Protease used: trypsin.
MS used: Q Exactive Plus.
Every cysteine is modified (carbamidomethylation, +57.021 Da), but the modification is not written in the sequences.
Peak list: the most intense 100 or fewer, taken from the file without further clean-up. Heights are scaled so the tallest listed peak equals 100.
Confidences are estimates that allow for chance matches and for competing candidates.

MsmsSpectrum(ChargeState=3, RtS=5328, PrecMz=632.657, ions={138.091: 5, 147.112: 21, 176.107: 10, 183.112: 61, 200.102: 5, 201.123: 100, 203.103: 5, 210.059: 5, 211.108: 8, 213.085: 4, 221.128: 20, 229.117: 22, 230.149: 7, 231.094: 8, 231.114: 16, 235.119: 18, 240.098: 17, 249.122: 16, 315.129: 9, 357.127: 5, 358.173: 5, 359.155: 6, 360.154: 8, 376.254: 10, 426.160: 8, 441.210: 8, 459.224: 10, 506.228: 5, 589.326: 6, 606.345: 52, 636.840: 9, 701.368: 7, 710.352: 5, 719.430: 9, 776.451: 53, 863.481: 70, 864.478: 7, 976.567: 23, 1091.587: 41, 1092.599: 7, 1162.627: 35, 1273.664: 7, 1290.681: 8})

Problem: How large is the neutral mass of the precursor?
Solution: 1894.949 Da = 3 × (m/z − 1.00728).

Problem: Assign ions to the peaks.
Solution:
- 147.112: y1
- 200.102: QA internal
- 201.123: a2
- 211.108: b2-H2O
- 221.128: FT-CO internal
- 229.117: b2
- 230.149: TK internal
- 231.114: FT-H2O internal
- 249.122: FT internal
- 315.129: QAD internal
- 358.173: b3-H2O
- 359.155: TEQ internal
- 376.254: y3
- 459.224: b4-H2O
- 606.345: y5
- 636.840: y12-H2O^2+
- 701.368: y13-H2O^2+
- 719.430: y6
- 776.451: y7
- 863.481: y8
- 864.478: y8 isotope
- 976.567: y9
- 1091.587: y10
- 1092.599: y10 isotope
- 1162.627: y11
- 1273.664: y12-NH3
- 1290.681: y12

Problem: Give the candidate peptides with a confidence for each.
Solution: EVFTEQADLSGITETKK - confident

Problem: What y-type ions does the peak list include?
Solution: y1, y3, y5, y6, y7, y8, y9, y10, y11 and y12.

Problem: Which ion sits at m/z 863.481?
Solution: The annotation at m/z 863.481 is y8, which stands for the last 8 residues (SGITETKK), charge 1+.

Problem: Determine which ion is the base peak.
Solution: m/z 201.123 is identified as a2, representing the first 2 residues (EV), charge 1+, minus CO.

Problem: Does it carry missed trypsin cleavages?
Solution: 1 missed: after K16.